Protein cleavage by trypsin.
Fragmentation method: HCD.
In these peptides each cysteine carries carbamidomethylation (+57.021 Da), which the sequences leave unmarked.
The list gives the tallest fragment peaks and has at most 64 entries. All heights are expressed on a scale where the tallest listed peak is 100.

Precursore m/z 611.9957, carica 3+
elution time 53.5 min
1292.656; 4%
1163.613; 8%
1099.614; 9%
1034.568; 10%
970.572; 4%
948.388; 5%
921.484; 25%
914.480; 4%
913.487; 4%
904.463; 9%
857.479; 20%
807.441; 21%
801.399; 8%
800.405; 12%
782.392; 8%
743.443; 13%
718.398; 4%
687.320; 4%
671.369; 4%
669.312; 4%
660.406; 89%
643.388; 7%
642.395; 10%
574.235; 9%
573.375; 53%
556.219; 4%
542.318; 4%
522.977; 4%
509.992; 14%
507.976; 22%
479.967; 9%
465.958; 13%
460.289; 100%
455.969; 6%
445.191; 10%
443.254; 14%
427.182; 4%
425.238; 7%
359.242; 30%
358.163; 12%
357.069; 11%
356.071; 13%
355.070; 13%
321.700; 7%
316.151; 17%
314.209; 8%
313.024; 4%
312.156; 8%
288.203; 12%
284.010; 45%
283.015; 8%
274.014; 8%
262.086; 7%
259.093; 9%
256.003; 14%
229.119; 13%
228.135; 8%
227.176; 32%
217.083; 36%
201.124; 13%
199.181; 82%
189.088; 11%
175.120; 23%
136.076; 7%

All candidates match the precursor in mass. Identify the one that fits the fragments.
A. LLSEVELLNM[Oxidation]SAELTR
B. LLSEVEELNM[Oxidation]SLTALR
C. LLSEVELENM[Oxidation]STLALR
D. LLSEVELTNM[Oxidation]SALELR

B. b and y ions matched to peaks: 8 for A, 18 for B, 15 for C and 9 for D.

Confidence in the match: confident
Fragment assignments: y1 175.120 | int SE-CO 189.088 | a2 199.181 | int LS 201.124 | int SE 217.083 | b2 227.176 | int LN 228.135 | int EV 229.119 | int EE 259.093 | int NM[Oxidation] 262.086 | y2 288.203 | b3 314.209 | int SEV 316.151 | y6-H2O^2+ 321.700 | int EVE 358.163 | y3 359.242 | b4-H2O 425.238 | b4 443.254 | int SEVE 445.191 | y4 460.289 | b5 542.318 | y5 573.375 | y6-H2O 642.395 | y6 660.406 | b6 671.369 | y7-CH4SO 743.443 | b7-H2O 782.392 | b7 800.405 | y7 807.441 | y8-NH3 904.463 | b8 913.487 | y8 921.484 | y9-CH4SO 970.572 | y9 1034.568 | y10-CH4SO 1099.614 | y10 1163.613 | y11 1292.656